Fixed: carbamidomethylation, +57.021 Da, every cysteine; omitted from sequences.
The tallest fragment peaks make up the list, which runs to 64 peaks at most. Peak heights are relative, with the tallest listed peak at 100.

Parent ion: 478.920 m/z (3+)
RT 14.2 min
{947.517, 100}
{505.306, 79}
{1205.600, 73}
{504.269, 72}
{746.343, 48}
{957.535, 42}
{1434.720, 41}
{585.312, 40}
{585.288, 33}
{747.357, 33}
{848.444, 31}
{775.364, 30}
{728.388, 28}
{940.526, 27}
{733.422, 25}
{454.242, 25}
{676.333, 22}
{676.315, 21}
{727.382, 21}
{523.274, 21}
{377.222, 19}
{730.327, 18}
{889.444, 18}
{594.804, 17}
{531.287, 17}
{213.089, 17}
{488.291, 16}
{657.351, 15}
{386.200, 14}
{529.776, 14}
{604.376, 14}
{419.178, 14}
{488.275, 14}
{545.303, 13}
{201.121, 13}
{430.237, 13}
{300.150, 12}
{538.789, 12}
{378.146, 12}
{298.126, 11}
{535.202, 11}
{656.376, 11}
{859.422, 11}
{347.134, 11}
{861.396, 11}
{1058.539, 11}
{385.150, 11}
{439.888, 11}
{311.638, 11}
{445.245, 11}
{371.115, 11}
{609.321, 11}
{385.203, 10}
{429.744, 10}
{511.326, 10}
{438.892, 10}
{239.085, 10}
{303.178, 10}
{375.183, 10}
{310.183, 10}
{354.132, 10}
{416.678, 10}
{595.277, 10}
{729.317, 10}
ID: TKEEVDEVKTTR (99%)
Mods: none
Chemical formula: C59H103N17O24
Monoisotopic mass: 1433.7362 Da
Explained intensity: 29%
Bonds covered: 8 of 11
Protein: Pyruvate dehydrogenase E1 component subunit alpha (pdhA, A0A0H3C8U6)
Neutral mass: 1433.738 Da
Residues the ladder does not order: T1-K2, T10-R12
Peak assignments: y3 (377.222) | y4 (505.306) | y5 (604.376) | y6 (733.422) | y7 (848.444) | y8 (947.517) | y9++ (538.789) | y10 (1205.600) | b9 (1058.539) | b9++ (529.776) | y4-NH3 (488.275)

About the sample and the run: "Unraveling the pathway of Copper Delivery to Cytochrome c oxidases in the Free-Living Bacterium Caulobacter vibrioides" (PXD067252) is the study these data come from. Sample from Caulobacter vibrioides NA1000. Conditions of this sample: strain: NA1000; material: whole cells. Proteins were subjected to digestion with trypsin. The mass spectrometer was timsTOF Pro.